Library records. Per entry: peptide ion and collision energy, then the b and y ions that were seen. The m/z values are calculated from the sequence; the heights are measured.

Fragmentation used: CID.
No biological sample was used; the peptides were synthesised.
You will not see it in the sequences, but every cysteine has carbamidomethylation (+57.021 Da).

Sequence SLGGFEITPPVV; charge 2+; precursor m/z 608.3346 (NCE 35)
314.207 12 y3
315.166 8 b4
411.260 999 y4
462.235 106 b5
512.308 462 y5
591.277 147 b6
625.392 45 y6
704.361 329 b7
754.435 171 y7
805.409 902 b8
901.503 13 y8
902.462 29 b9
999.515 65 b10
1015.546 25 y10
1098.583 220 b11

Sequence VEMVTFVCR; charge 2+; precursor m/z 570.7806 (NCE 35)
175.119 19 y1
229.118 340 b2
291.147 1 y4^2+
335.150 164 y2
341.671 3 y5^2+
360.159 285 b3
391.205 3 y6^2+
434.218 255 y3
456.725 148 y7^2+
459.227 302 b4
521.246 39 y8^2+
560.275 111 b5
581.286 352 y4
682.334 999 y5
707.343 123 b6
781.403 357 y6
806.412 75 b7
912.443 713 y7
966.442 42 b8
1041.486 21 y8

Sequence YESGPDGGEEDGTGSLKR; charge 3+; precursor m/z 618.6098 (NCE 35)
175.119 3 y1
252.169 3 y4^2+
280.679 3 y5^2+
293.113 999 b2
303.214 10 y2
359.714 109 y7^2+
380.145 145 b3
416.298 8 y3
417.227 50 y8^2+
437.167 51 b4
481.749 34 y9^2+
503.330 10 y4
534.219 4 b5
546.270 32 y10^2+
560.352 38 y5
574.781 87 y11^2+
603.291 493 y12^2+
649.246 57 b6
660.805 86 y13^2+
661.399 86 y6
706.268 6 b7
709.331 461 y14^2+
718.421 73 y7
737.842 999 y15^2+
833.448 32 y8
845.879 354 y17^2+
892.332 9 b9
962.490 9 y9
1021.375 5 b10
1136.401 25 b11
1148.554 2 y11
1193.423 1 b12
1205.576 21 y12
1438.524 1 b15

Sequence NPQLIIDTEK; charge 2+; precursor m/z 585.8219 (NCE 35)
212.103 26 b2
276.155 15 y2
340.162 108 b3
359.703 20 y6^2+
377.203 127 y3
453.246 183 b4
480.274 133 y8^2+
492.230 280 y4
528.800 999 y9^2+
566.330 137 b5
605.314 410 y5
679.414 112 b6
718.398 551 y6
794.441 70 b7
831.482 320 y7
895.488 17 b8
959.541 115 y8
1024.531 14 b9
1056.594 5 y9

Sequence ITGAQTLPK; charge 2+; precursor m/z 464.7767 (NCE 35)
147.113 4 y1
215.139 271 b2
244.166 152 y2
272.160 8 b3
329.200 1 y6^2+
343.198 20 b4
357.250 40 y3
357.711 40 y7^2+
408.235 117 y8^2+
458.297 27 y4
471.256 5 b5
572.304 17 b6
586.356 66 y5
657.393 27 y6
685.388 101 b7
714.414 999 y7
782.441 9 b8
815.462 157 y8

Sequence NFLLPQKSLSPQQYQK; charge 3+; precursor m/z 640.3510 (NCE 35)
262.119 105 b2
275.171 29 y2
283.650 7 y4^2+
375.203 297 b3
396.206 222 y6^2+
421.250 17 b7^2+
438.235 57 y3
439.722 180 y7^2+
464.766 53 b8^2+
488.287 311 b4
496.264 50 y8^2+
521.308 93 b9^2+
539.780 71 y9^2+
564.824 369 b10^2+
566.293 180 y4
585.340 98 b5
677.380 99 b12^2+
694.352 68 y5
713.398 120 b6
716.383 999 y12^2+
741.409 59 b13^2+
772.925 636 y13^2+
791.405 270 y6
829.467 661 y14^2+
841.493 36 b7
878.437 335 y7
886.970 241 b15^2+
903.001 52 y15^2+
928.525 33 b8
991.521 37 y8
1041.609 46 b9
1078.553 9 y9
1128.641 48 b10
1225.694 2 b11

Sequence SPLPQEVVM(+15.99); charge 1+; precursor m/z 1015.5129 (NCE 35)
298.176 4 b3
364.190 5 y3
395.229 4 b4
493.233 16 y4
523.287 79 b5
621.291 12 y5
652.330 154 b6
718.344 999 y6
751.398 614 b7
831.428 167 y7
850.467 908 b8
928.481 13 y8

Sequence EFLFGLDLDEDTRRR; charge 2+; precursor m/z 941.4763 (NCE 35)
277.118 17 b2
331.220 35 y2
390.202 91 b3
474.236 28 y7^2+
487.321 33 y3
530.778 845 y8^2+
537.271 51 b4
588.292 496 y9^2+
588.369 496 y4
594.292 49 b5
673.345 38 y11^2+
703.396 224 y5
707.376 177 b6
746.879 26 y12^2+
776.370 25 b13^2+
803.421 43 y13^2+
822.403 410 b7
832.438 781 y6
854.420 999 b14^2+
876.955 481 y14^2+
947.465 9 y7
1050.514 679 b9
1060.549 367 y8
1175.576 6 y9
1179.557 135 b10
1288.660 1 y10
1294.584 236 b11
1345.682 3 y11
1395.631 4 b12
1492.750 5 y12
1551.733 82 b13
1605.834 1 y13
1707.834 589 b14

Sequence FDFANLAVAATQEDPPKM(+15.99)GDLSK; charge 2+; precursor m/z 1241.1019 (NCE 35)
347.229 1 y3
410.171 1 b3
462.256 1 y4
481.208 5 b4
519.277 14 y5
595.251 10 b5
666.313 22 y6
708.335 11 b6
731.348 22 y13^2+
779.372 30 b7
794.408 19 y7
802.385 8 y15^2+
851.919 9 y16^2+
878.441 66 b8
887.438 4 y17^2+
891.460 10 y8
908.449 13 b17^2+
943.980 6 y18^2+
949.478 60 b9
981.967 8 b18^2+
988.513 999 y9
1010.478 7 b19^2+
1020.515 67 b10
1103.540 59 y10
1110.054 14 y21^2+
1121.563 27 b11
1124.533 12 b21^2+
1167.568 9 y22^2+
1232.583 18 y11
1249.621 21 b12
1360.641 10 y12
1378.664 28 b13
1461.689 34 y13
1493.691 240 b14
1532.726 35 y14
1590.743 3 b15
1603.763 53 y15
1687.796 3 b16
1702.832 17 y16
1773.869 12 y17
1815.891 2 b17
1886.953 3 y18
1962.927 1 b18

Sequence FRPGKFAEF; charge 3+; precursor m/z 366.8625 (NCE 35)
152.592 6 b2^2+
166.086 380 y1
201.118 14 b3^2+
229.629 3 b4^2+
293.677 42 b5^2+
295.129 16 y2
304.177 277 b2
321.168 14 y5^2+
366.166 1 y3
367.211 5 b6^2+
398.205 52 y7^2+
401.230 2 b3
402.729 106 b7^2+
458.251 256 b4
467.251 999 b8^2+
476.256 53 y8^2+
513.234 7 y4
586.346 18 b5
641.329 2 y5
698.351 2 y6
733.414 3 b6
795.404 2 y7

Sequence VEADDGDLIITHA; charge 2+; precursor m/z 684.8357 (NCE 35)
227.114 95 y2
229.118 210 b2
300.155 92 b3
328.162 141 y3
334.211 23 y6^2+
415.182 70 b4
420.235 13 y8^2+
441.246 691 y4
530.209 148 b5
535.262 26 y10^2+
554.330 316 y5
570.780 125 y11^2+
587.231 64 b6
635.302 82 y12^2+
640.312 494 b12^2+
667.414 574 y6
702.258 66 b7
782.441 91 y7
815.342 157 b8
839.462 314 y8
928.426 395 b9
954.489 232 y9
1041.510 97 b10
1069.516 278 y10
1140.553 999 y11
1142.558 68 b11
1269.596 25 y12
1279.616 4 b12

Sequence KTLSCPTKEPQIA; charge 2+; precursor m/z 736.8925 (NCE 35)
230.150 6 b2
331.198 7 y3
343.198 26 y6^2+
343.234 26 b3
344.178 4 b6^2+
428.250 173 y4
430.266 20 b4
442.248 5 y8^2+
522.263 6 y9^2+
523.271 11 b9^2+
557.293 25 y5
565.779 3 y10^2+
590.297 182 b5
622.321 17 y11^2+
635.827 200 b11^2+
672.845 46 y12^2+
685.388 45 y6
687.349 17 b6
692.369 999 b12^2+
786.436 11 y7
788.397 61 b7
883.488 239 y8
916.492 149 b8
1043.519 66 y9
1045.535 288 b9
1130.551 59 y10
1142.587 30 b10
1243.635 38 y11
1270.646 22 b11
1344.683 53 y12